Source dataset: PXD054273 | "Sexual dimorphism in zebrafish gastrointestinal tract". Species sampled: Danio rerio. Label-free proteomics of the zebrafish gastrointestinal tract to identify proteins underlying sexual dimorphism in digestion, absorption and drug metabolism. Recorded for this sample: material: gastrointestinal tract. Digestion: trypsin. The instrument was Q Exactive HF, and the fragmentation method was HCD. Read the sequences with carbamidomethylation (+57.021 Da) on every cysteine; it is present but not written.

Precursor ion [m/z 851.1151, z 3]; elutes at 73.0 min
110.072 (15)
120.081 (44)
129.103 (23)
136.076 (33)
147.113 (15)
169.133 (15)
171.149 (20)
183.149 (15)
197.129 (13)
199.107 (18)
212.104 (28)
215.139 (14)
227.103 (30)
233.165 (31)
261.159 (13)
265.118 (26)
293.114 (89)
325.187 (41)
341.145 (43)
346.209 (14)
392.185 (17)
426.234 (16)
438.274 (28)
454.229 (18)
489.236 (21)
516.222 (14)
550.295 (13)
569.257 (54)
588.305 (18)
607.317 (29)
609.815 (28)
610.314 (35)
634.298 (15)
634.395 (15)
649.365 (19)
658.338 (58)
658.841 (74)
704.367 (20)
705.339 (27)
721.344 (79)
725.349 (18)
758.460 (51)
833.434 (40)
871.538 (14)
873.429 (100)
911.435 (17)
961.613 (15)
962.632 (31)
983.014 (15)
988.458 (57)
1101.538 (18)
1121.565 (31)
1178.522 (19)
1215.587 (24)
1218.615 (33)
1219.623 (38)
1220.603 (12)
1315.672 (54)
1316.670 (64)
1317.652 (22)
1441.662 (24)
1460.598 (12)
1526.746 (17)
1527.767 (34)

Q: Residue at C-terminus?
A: Lysine (K).

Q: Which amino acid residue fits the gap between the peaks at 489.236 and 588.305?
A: Between the peaks lies a gap of 99.069, matching valine (V), for which the residue mass is 99.068.

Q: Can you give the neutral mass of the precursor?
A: It is 2550.323 Da, since (m/z − 1.00728) × 3 gives that value.

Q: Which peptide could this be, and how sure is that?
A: YEVPVPLNLPNPPPLWGEQTYK
Assignment confidence: 0.99

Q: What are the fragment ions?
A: 129.103: y1-H2O; 136.076: imm(Y); 147.113: y1; 265.118: a2; 293.114: b2; 325.187: int PLN; 392.185: b3; 438.274: int PLNL; 489.236: b4; 588.305: b5; 609.815: y10^2; 610.314: y10^2 isotope; 634.395: int PVPLNL; 649.365: int PLNLPN; 658.338: y11^2; 658.841: y11^2 isotope; 725.349: y6; 911.435: y7; 1121.565: y9; 1218.615: y10; 1219.623: b11-NH3; 1315.672: y11; 1316.670: y11 isotope; 1526.746: y13

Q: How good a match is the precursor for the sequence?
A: Against the calculated m/z of 851.1126, the error is +3.0 ppm.

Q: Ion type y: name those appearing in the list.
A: y1, y6, y7, y9, y10, y11 and y13.